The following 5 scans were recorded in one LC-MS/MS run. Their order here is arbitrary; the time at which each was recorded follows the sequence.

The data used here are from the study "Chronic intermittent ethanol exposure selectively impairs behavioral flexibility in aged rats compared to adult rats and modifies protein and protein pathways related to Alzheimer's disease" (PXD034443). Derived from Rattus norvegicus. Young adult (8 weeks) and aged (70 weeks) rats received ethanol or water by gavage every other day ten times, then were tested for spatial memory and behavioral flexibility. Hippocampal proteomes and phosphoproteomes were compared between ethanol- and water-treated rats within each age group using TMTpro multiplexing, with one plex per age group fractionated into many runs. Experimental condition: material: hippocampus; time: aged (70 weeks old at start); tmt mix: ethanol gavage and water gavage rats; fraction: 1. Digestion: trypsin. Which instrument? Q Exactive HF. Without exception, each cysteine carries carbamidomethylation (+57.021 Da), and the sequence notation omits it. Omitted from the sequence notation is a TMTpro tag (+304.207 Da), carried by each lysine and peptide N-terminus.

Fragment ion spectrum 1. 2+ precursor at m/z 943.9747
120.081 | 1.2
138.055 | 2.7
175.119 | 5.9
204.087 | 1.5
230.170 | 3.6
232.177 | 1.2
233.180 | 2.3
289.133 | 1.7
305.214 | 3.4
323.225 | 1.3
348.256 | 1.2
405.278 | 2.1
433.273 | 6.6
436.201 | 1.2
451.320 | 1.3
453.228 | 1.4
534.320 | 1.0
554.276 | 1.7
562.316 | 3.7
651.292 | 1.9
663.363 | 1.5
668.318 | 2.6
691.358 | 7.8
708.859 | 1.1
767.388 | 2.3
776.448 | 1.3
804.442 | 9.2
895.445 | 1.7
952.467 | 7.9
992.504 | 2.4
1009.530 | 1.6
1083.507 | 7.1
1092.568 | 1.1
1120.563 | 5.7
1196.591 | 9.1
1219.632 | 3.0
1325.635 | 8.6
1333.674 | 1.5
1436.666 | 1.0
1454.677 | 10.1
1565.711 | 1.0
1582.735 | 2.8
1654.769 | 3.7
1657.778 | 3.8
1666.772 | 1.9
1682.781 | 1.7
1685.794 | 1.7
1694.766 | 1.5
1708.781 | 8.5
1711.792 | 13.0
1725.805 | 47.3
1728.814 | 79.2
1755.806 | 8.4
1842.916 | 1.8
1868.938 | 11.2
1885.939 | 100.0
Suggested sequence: QEELMGQVNTFMR
Chance of being right: 0.99
Not ruled out: none
Peak assignments: 175.119 = y1 | 453.228 = y3 | 554.276 = y4 | 668.318 = y5 | 767.388 = y6 | 895.445 = y7 | 952.467 = y8 | 1083.507 = y9 | 1196.591 = y10 | 1325.635 = y11 | 1454.677 = y12 | 433.273 = b1 | 562.316 = b2 | 691.358 = b3 | 804.442 = b4 | 992.504 = b6 | 1120.563 = b7 | 1219.632 = b8 | 1333.674 = b9 | 289.133 = y2-NH3 | 436.201 = y3-NH3 | 651.292 = y5-NH3 | 1436.666 = y12-H2O | 405.278 = a1 | 534.320 = a2 | 663.363 = a3 | 776.448 = a4 | 1092.568 = a7 | 120.081 = imm(F) | 305.214 = cleaved tag
tR = 73.6 min

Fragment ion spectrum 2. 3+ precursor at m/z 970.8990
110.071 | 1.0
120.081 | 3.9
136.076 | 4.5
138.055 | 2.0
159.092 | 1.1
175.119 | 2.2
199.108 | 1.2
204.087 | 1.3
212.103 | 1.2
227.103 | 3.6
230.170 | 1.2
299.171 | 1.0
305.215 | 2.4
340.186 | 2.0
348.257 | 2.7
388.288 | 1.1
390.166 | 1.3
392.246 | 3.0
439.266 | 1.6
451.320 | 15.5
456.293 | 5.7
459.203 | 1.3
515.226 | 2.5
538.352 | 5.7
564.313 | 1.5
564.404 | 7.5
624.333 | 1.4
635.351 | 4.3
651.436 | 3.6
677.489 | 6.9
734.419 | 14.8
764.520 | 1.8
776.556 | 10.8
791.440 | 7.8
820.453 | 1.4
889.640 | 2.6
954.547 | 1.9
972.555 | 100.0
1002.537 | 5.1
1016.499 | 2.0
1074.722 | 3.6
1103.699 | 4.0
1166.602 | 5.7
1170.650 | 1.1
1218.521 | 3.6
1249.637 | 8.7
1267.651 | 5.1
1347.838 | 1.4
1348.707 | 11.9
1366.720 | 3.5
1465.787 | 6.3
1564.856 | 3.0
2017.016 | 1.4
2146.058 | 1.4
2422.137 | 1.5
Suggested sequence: CVAVGPGGYTVVVCIGQIVLLK
Chance of being right: 0.99
Not ruled out: none
Peak assignments: 451.320 = y1 | 564.404 = y2 | 677.489 = y3 | 776.556 = y4 | 889.640 = y5 | 1074.722 = y7 | 1347.838 = y9 | 564.313 = b2 | 635.351 = b3 | 734.419 = b4 | 791.440 = b5 | 1002.537 = b8 | 212.103 = int. GPG | 299.171 = int. IGQ | 459.203 = int. CIGQ | 136.076 = imm(Y) | 305.215 = cleaved tag
tR = 104.3 min

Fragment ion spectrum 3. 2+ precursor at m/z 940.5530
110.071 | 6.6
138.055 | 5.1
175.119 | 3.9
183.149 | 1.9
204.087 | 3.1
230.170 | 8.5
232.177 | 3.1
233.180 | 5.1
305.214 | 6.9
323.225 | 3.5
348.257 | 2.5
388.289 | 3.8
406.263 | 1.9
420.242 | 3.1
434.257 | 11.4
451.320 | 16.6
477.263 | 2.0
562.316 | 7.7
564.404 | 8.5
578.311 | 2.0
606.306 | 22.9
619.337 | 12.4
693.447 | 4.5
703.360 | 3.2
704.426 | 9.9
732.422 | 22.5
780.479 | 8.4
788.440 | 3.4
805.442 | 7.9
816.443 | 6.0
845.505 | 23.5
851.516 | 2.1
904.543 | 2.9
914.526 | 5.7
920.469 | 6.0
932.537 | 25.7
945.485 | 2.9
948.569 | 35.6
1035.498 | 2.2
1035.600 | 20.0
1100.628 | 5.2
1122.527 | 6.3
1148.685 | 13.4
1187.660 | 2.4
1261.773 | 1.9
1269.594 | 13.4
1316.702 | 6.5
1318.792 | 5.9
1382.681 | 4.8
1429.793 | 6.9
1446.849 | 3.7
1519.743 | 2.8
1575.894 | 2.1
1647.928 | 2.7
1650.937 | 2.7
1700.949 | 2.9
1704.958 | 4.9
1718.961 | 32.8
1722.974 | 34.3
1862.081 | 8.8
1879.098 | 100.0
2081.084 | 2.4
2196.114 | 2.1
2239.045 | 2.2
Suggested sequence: EQGILSPASELK
Chance of being right: 0.99
Not ruled out: none
Peak assignments: 451.320 = y1 | 564.404 = y2 | 693.447 = y3 | 780.479 = y4 | 851.516 = y5 | 948.569 = y6 | 1035.600 = y7 | 1148.685 = y8 | 1261.773 = y9 | 1318.792 = y10 | 1446.849 = y11 | 434.257 = b1 | 562.316 = b2 | 619.337 = b3 | 732.422 = b4 | 845.505 = b5 | 932.537 = b6 | 1100.628 = b8 | 1187.660 = b9 | 1316.702 = b10 | 1429.793 = b11 | 914.526 = b6-H2O | 406.263 = a1 | 704.426 = a4 | 904.543 = a6 | 305.214 = cleaved tag
tR = 68.5 min

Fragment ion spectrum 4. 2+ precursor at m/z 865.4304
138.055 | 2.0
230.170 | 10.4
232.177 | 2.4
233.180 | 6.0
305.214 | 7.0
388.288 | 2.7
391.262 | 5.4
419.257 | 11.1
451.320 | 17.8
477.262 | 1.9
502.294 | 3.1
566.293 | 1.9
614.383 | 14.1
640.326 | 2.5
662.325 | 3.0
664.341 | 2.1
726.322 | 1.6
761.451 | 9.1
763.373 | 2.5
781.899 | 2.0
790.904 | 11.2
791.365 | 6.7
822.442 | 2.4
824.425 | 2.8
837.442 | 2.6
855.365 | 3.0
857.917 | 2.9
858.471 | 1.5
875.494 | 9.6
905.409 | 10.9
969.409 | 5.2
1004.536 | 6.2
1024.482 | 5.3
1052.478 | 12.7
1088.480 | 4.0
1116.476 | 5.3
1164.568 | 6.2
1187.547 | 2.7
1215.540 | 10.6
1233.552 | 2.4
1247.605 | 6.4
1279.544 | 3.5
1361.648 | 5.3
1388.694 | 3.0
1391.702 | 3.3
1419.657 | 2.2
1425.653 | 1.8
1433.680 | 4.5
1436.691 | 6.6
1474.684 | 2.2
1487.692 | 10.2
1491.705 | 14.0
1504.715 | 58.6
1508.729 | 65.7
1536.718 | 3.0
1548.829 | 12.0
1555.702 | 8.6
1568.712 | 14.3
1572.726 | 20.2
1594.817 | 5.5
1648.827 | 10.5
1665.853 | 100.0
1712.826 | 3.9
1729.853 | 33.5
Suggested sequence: NM(+15.99)CENFYK
Chance of being right: 0.99
Not ruled out: none
Peak assignments: 451.320 = y1 | 614.383 = y2 | 761.451 = y3 | 875.494 = y4 | 1004.536 = y5 | 1164.568 = y6 | 419.257 = b1 | 566.293 = b2 | 726.322 = b3 | 855.365 = b4 | 969.409 = b5 | 1116.476 = b6 | 1279.544 = b7 | 858.471 = y4-NH3 | 1247.605 = y7-CH4SO | 502.294 = b2-CH4SO | 662.325 = b3-CH4SO | 791.365 = b4-CH4SO | 905.409 = b5-CH4SO | 1052.478 = b6-CH4SO | 1215.540 = b7-CH4SO | 391.262 = a1 | 1088.480 = a6 | 1729.853 = prec | 305.214 = cleaved tag
tR = 44.1 min

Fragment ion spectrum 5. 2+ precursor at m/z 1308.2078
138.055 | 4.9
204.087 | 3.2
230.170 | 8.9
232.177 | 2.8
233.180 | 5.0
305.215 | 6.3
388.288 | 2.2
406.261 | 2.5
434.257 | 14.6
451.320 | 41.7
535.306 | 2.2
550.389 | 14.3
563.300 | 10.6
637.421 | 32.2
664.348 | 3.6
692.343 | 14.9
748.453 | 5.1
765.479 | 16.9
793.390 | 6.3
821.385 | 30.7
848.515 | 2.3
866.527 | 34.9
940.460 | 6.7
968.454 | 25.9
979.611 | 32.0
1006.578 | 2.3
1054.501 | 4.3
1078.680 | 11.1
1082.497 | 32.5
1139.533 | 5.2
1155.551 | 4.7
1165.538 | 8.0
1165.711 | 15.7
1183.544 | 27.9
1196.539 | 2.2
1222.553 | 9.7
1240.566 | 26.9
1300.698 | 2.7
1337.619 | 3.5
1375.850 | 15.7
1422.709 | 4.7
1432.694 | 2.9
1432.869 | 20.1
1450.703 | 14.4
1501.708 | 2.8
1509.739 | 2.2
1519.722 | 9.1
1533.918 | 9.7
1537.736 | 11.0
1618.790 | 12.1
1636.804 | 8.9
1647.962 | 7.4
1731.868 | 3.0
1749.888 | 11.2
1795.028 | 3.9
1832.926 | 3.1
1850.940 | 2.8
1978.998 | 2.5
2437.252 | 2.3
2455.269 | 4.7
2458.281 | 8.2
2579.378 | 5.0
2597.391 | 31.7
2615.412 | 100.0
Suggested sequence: EEEEFNTGPLSVLTQSVK
Chance of being right: 0.99
Not ruled out: none
Peak assignments: 451.320 = y1 | 550.389 = y2 | 637.421 = y3 | 765.479 = y4 | 866.527 = y5 | 979.611 = y6 | 1078.680 = y7 | 1165.711 = y8 | 1375.850 = y10 | 1432.869 = y11 | 1533.918 = y12 | 1647.962 = y13 | 1795.028 = y14 | 434.257 = b1 | 563.300 = b2 | 692.343 = b3 | 821.385 = b4 | 968.454 = b5 | 1082.497 = b6 | 1183.544 = b7 | 1240.566 = b8 | 1337.619 = b9 | 1450.703 = b10 | 1537.736 = b11 | 1636.804 = b12 | 1749.888 = b13 | 1850.940 = b14 | 1978.998 = b15 | 748.453 = y4-NH3 | 848.515 = y5-H2O | 1165.538 = b7-H2O | 1222.553 = b8-H2O | 1432.694 = b10-H2O | 1519.722 = b11-H2O | 1618.790 = b12-H2O | 1731.868 = b13-H2O | 1832.926 = b14-H2O | 406.261 = a1 | 535.306 = a2 | 664.348 = a3 | 793.390 = a4 | 940.460 = a5 | 1054.501 = a6 | 1155.551 = a7 | 1422.709 = a10 | 1509.739 = a11 | 2615.412 = prec | 305.215 = cleaved tag
tR = 91.8 min